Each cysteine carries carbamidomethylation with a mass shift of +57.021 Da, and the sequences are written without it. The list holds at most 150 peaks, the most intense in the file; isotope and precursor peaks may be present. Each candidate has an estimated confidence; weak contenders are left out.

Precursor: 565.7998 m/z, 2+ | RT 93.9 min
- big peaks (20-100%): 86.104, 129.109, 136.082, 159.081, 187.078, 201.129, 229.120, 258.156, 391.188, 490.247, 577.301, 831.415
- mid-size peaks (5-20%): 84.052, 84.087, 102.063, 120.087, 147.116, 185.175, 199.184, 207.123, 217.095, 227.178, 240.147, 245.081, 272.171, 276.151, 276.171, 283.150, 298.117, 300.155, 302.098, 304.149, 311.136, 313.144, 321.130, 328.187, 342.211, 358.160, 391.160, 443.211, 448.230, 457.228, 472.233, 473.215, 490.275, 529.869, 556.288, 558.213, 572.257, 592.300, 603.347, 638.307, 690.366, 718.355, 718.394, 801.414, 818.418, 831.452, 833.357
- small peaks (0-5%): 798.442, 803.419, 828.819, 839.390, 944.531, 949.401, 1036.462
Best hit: DAILDIVDEK [99%]
Chemical formula: C49H83N11O19 | Monoisotopic mass: 1129.5867 Da | Precursor mass error: -1.4 ppm | Explained intensity: 31% | Bonds covered: 8 of 9 | Observed mass: 1129.585 Da
Assigned peaks: y1 = 147.116; y2 = 276.151; y3 = 391.188; y4 = 490.247; y5 = 603.347; y6 = 718.355; y7 = 831.452; y8 = 944.531; b2 = 187.078; b3 = 300.155; y2-18 = 258.156; y4-18 = 472.233; y4-17 = 473.215; a2 = 159.081; a3 = 272.171; int DIV = 328.187; int DIVD = 443.211; int IVDE = 457.228

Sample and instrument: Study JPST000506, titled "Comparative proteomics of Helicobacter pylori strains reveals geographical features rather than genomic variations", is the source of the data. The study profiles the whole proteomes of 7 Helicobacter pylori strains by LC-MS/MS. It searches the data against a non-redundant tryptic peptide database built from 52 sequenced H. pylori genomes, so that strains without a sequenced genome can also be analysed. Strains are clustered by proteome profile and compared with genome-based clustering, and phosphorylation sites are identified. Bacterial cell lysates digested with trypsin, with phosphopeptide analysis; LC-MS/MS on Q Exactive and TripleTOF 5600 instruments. Proteolysis: trypsin.